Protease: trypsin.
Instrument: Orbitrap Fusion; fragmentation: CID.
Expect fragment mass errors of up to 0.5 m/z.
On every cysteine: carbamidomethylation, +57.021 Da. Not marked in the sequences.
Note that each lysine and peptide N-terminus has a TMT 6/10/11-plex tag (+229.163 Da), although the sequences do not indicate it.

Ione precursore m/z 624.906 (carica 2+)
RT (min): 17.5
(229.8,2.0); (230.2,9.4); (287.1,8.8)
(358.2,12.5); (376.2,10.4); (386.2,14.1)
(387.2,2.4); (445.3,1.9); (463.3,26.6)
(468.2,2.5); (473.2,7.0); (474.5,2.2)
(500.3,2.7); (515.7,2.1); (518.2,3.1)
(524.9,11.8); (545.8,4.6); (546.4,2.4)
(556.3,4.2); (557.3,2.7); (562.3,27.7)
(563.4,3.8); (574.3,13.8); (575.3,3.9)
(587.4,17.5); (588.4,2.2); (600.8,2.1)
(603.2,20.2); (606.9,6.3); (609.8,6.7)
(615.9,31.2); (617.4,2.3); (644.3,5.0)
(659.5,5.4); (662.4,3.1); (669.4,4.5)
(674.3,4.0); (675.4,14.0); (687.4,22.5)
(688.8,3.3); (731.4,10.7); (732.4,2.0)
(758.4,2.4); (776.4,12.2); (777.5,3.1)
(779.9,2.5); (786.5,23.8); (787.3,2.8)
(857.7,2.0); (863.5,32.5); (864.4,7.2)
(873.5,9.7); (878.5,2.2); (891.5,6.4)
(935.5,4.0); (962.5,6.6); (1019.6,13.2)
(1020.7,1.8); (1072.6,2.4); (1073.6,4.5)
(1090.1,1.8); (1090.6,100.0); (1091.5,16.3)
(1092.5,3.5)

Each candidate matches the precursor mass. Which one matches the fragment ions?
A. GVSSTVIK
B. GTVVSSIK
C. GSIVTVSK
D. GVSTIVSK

Answer: D (GVSTIVSK). Matched b and y ions: 9 for A, 4 for B, 8 for C and 14 for D.

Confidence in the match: very high
Annotation:
mz,ion
287.1,b(1)
358.2,a(2) or y(1)-H2O
376.2,y(1)
386.2,b(2)
387.2,b(2) iso1
463.3,y(2)
473.2,b(3)
556.3,b(4)-H2O
562.3,y(3)
563.4,y(3) iso1
574.3,b(4)
575.3,b(4) iso1
615.9,prec-H2O²⁺
669.4,b(5)-H2O
675.4,y(4)
687.4,b(5)
776.4,y(5)
777.5,y(5) iso1
786.5,b(6)
787.3,b(6) iso1
863.5,y(6)
864.4,y(6) iso1
873.5,b(7)
962.5,y(7)